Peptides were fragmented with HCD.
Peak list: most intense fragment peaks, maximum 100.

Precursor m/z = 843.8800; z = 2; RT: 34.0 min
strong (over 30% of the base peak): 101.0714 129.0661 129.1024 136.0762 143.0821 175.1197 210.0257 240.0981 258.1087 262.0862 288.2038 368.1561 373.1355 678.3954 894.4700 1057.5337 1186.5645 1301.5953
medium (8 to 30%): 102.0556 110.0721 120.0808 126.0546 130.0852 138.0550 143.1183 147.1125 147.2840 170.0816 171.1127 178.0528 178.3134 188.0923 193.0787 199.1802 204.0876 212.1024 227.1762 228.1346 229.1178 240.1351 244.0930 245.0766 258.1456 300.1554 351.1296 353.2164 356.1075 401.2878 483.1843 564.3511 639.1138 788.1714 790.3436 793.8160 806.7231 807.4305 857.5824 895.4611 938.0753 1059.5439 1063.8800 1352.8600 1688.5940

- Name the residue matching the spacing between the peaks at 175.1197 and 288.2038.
  Gap of 113.0841 observed, consistent with residue mass 113.0841 for leucine or isoleucine (L/I).

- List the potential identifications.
  * EQQDEYSENYILR 99%

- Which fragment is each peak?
  y1 = 175.1197 | y2 = 288.2038 | y3 = 401.2878 | y4 = 564.3511 | y5 = 678.3954 | y6 = 807.4305 | y7 = 894.4700 | y8 = 1057.5337 | y10 = 1301.5953 | b2 = 258.1087 | b2-H2O = 240.0981 | b3-H2O = 368.1561 | b4-H2O = 483.1843 | a1 = 102.0556 | internal-IL-CO = 199.1802 | internal-IL = 227.1762 | internal-QD = 244.0930 | internal-DE = 245.0766 | internal-QDE = 373.1355 | Q immonium = 101.0714 | Y immonium = 136.0762

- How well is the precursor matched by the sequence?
  Theoretical m/z = 843.8839, thus error = -4.6 ppm.

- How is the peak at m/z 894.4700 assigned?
  The peak at m/z 894.4700 comes from y7, that is, the last 7 residues (SENYILR), charge 1+.

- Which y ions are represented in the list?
  y1, y2, y3, y4, y5, y6, y7, y8 and y10.